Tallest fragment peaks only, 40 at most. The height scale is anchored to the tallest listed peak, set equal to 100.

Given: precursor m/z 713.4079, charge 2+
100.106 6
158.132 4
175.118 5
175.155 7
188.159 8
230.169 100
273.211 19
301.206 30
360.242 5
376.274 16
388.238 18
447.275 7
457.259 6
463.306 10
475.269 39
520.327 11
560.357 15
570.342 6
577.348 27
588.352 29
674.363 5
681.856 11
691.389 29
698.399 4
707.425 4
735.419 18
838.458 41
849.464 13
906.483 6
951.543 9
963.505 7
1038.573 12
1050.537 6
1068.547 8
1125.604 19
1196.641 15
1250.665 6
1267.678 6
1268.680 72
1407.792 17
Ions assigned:
ion	m/z
cleaved tag	230.169
y6	838.458
b3	475.269
b1	301.206
b4	588.352
y5	691.389
y4	577.348
y9	1125.604
a1	273.211
b2	388.238
b5	735.419
y1	376.274
a4	560.357
b6	849.464
y8	1038.573
y3	520.327
y2	463.306
y7	951.543
a3	447.275
b8	963.505
b7	906.483
b3-H2O	457.259
b9	1050.537
b4-H2O	570.342
a2	360.242
y5-NH3	674.363
a5	707.425
Rank 1: (tmt)-ASSIFNGGSK(tmt) (prob. 99%)
Elemental formula: C57[13C]8H106N14[15N]2O19; Error: -1.2 ppm; Matched intensity: 75%; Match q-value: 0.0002; Source protein: Uncharacterized protein (NEMVEDRAFT_v1g240030, A7RQV5); Location: 257-266; Organism: Nematostella vectensis

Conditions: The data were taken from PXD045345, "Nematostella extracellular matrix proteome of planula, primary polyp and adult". Source organism: Nematostella vectensis. Protease: trypsin. Acquisition was done on Q Exactive.